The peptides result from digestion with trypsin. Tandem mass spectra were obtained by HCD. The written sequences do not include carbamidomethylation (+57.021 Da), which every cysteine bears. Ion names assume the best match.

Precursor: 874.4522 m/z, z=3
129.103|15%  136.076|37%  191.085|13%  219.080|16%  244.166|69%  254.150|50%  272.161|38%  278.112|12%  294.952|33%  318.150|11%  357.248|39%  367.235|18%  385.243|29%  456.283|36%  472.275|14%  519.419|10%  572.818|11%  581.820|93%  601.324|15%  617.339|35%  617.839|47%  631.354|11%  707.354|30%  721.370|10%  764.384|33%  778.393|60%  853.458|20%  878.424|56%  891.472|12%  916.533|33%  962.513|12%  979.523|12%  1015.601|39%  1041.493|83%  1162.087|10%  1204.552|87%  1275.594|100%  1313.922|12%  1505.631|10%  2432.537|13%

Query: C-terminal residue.
Lysine (K)

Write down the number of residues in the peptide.
A total of 24 residues.

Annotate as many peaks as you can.
| m/z | ion |
|---|---|
| 244.17 | y2 |
| 357.25 | y3 |
| 472.28 | y4 |
| 601.32 | y5 |
| 764.38 | y6 |
| 878.42 | y7 |
| 1041.49 | y8 |
| 1204.55 | y9 |
| 1275.59 | y10 |
| 272.16 | b3 |
| 385.24 | b4 |
| 456.28 | b5 |
| 916.53 | b10 |
| 1015.60 | b11 |
| 581.82 | b12 2+ |
| 617.34 | b13 2+ |
| 129.10 | y1-H2O |
| 254.15 | b3-H2O |
| 367.24 | b4-H2O |
| 572.82 | b12-H2O 2+ |
| 191.09 | internal M(ox)A-CO |
| 219.08 | internal M(ox)A |
| 278.11 | internal YN |
| 318.15 | internal AVM(ox) |
| 136.08 | imm. Y |
| 617.84 | b13 2+ 13C |

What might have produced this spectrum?
ASLLAGKGFAVM(ox)ALAYYNYEDLPK [0.99]

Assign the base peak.
The peak at m/z 1275.594 belongs to y10, i.e. the last 10 residues (AYYNYEDLPK), charge 1+.

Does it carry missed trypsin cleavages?
1 in total, after K7.